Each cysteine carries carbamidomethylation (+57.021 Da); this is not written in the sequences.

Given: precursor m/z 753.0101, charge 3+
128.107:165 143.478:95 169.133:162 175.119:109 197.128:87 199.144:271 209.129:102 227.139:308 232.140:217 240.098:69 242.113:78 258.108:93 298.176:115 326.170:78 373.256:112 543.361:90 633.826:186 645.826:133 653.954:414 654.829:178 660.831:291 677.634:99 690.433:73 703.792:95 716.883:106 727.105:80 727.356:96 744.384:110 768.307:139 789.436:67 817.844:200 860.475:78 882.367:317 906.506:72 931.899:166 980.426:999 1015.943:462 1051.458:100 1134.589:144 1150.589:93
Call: [Acetyl]-LAAPVEVEEMEGDNNRNDGR
P(correct): 0.80
Interpreted peaks:
128.107 165 a1
143.478 95 ?
169.133 162 internal PV-CO
175.119 109 y1
197.128 87 internal PV
199.144 271 a2
209.129 102 b2-H2O
227.139 308 b2
232.140 217 y2
240.098 69 ?
242.113 78 ?
258.108 93 ?
298.176 115 b3
326.170 78 internal PVE
373.256 112 ?
543.361 90 ?
633.826 186 ?
645.826 133 ?
653.954 414 y17^3
654.829 178 ?
660.831 291 ?
677.634 99 y18^3
690.433 73 ?
703.792 95 y12^2
716.883 106 ?
727.105 80 ?
727.356 96 ?
744.384 110 ?
768.307 139 y13^2
789.436 67 ?
817.844 200 y14^2
860.475 78 ?
882.367 317 y15^2
906.506 72 ?
931.899 166 y16^2
980.426 999 y17^2
1015.943 462 y18^2
1051.458 100 y19^2
1134.589 144 ?
1150.589 93 ?

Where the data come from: Sample origin: Caenorhabditis elegans. Recombinant proteins cross-linked with 0.5 mM BS3, cross-linked bands excised from SDS-PAGE, in-gel trypsin digest; Vanquish Neo with 50 cm µPAC Neo column, 60 min gradient; Orbitrap Ascend DDA, stepped HCD. Recorded for this sample: treatment: BS3 cross-linking; dose: 0.5 mM BS3; extract: in-gel trypsin digest of cross-linked bands. Cleaved with trypsin. The instrument used was Orbitrap Ascend.